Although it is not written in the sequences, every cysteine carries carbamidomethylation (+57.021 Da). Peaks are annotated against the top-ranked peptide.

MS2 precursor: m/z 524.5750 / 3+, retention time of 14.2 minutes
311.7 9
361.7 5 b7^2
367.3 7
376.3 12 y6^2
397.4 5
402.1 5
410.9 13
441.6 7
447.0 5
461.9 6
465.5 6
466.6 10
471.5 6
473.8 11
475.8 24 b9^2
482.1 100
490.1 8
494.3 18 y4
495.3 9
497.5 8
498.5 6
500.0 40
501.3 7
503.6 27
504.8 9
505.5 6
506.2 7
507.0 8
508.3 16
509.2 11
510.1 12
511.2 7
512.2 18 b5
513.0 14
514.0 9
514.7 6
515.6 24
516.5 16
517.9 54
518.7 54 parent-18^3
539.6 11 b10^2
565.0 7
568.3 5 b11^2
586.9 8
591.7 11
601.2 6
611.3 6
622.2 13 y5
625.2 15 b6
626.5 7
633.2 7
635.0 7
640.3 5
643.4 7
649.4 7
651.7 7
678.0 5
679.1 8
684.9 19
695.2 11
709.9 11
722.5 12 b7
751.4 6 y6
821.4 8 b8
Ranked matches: {"N(+0.98)GTHTLPVEQGDM(+15.99)R": "fairly high, 95%"}
Modifications: deamidation on N1 and oxidation on M13
Molecular formula: C63H102N20O25S
Explained intensity: 24%
Bond coverage: 7 of 13
Protein: Alpha-2-macroglobulin (A2M, F6RI47)
Residues: 508-521
Species: Equus caballus
Residues the ladder does not order: N1-T5, D12-R14

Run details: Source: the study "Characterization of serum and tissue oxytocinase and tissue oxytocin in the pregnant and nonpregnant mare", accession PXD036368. Species sampled: Equus caballus. The study characterizes oxytocinase (LNPEP) and oxytocin (OXT) in mares across reproductive states and tissues. For LC-MS/MS, SDS-PAGE gel bands at the expected molecular weights of LNPEP (about 115-150 kDa) and OXT (about 10-17 kDa) were excised from equine tissue extracts to confirm protein identity. Protease for the digest: trypsin. These spectra were measured on Orbitrap Fusion. Expect fragment mass errors of up to 0.5 m/z.